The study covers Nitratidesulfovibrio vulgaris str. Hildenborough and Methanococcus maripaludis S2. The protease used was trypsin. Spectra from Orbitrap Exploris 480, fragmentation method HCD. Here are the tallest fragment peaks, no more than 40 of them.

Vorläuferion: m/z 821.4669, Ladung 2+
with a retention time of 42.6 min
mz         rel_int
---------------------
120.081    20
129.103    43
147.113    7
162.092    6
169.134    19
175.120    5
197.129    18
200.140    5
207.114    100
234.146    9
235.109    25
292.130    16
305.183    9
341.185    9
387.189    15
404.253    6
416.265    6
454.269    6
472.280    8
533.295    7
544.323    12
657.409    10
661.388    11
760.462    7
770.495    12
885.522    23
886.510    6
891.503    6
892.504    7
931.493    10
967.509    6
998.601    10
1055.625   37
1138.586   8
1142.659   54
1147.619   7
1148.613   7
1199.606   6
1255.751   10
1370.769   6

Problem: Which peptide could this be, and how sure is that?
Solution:
- LGTDLSGLDLLQQIR, probability 99%

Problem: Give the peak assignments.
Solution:
mz,ion
175.120,y_1
387.189,b_4
416.265,y_3
544.323,y_4
657.409,y_5
770.495,y_6
885.522,y_7
967.509,b_10-18
998.601,y_8
1055.625,y_9
1142.659,y_10
1255.751,y_11
1370.769,y_12

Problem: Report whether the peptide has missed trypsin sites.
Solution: None.

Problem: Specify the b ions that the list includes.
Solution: b4.